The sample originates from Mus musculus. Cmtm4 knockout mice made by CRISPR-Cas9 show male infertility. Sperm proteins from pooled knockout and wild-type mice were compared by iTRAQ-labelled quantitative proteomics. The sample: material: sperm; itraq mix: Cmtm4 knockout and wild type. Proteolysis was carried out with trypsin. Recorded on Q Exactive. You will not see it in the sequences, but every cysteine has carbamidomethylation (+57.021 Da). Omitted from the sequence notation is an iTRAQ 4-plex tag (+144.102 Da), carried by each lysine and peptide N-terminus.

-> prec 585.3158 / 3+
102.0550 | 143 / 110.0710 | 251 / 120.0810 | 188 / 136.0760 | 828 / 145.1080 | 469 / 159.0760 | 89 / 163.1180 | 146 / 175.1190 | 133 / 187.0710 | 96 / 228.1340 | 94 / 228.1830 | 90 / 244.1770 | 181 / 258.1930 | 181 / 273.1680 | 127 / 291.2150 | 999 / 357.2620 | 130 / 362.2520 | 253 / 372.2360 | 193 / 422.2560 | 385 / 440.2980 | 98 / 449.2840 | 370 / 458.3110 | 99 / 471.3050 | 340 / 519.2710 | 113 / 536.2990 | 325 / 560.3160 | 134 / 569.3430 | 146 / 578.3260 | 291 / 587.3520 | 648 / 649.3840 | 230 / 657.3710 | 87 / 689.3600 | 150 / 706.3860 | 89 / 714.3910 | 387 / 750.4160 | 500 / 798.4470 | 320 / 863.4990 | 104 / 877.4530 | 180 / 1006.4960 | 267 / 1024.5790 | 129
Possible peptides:
1. QVVEGGYEVLNMK, probability 0.99
Calculated monoisotopic mass: 1752.9324 Da; Precursor error: -3.9 ppm; Share of listed intensity explained: 54%; Bond coverage: 11 of 12; Protein: L-lactate dehydrogenase C chain (Ldhc, P00342); Protein positions: 233-245; Taxon: Mus musculus; Residues whose order the peaks leave open: E4-G5
Fragment assignments:
102.0550: immonium E
136.0760: immonium Y
145.1080: intact tag
159.0760: internal EG-CO
187.0710: internal EG
228.1340: internal LN
273.1680: b1
291.2150: y1
372.2360: b2
422.2560: y2
471.3050: b3
519.2710: y3-NH3
536.2990: y3
649.3840: y4
657.3710: b5
714.3910: b6
877.4530: b7
1006.4960: b8